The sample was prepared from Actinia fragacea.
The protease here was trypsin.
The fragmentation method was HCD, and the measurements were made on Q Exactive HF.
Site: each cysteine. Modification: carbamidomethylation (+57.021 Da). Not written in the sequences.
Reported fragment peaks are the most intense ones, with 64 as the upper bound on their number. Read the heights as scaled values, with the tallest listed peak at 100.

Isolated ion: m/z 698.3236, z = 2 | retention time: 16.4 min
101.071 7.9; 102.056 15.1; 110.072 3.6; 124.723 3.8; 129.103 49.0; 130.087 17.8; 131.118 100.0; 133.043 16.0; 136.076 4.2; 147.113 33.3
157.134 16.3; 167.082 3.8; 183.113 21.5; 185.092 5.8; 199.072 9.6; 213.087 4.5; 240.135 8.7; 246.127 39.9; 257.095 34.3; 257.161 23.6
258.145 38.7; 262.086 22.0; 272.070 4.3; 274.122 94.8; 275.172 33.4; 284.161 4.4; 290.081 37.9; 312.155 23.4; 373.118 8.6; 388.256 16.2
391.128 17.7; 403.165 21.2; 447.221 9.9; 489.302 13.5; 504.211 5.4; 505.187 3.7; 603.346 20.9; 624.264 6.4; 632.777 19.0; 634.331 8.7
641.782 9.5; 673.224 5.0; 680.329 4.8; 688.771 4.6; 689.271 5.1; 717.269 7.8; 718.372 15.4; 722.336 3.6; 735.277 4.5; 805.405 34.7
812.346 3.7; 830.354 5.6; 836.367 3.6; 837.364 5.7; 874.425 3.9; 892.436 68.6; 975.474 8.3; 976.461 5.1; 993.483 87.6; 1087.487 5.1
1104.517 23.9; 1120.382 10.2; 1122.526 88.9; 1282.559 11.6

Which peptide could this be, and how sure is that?
LCETSSDNTLQK (0.99)

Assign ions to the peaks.
101.071 (immonium Q); 102.056 (immonium E); 129.103 (y1-H2O); 130.087 (y1-NH3); 133.043 (immonium C(cam)); 147.113 (y1); 246.127 (a2); 257.161 (y2-H2O); 258.145 (y2-NH3); 262.086 (int. CE-CO); 272.070 (int. CE-H2O); 274.122 (b2); 275.172 (y2); 290.081 (int. CE); 373.118 (int. CET-H2O); 388.256 (y3); 391.128 (int. CET); 403.165 (b3); 489.302 (y4); 504.211 (b4); 603.346 (y5); 632.777 (y11-H2O^2); 641.782 (y11^2); 718.372 (y6); 805.405 (y7); 874.425 (y8-H2O); 892.436 (y8); 975.474 (y9-H2O); 976.461 (y9-NH3); 993.483 (y9); 1104.517 (y10-H2O); 1122.526 (y10); 1282.559 (y11)

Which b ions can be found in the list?
b2, b3 and b4.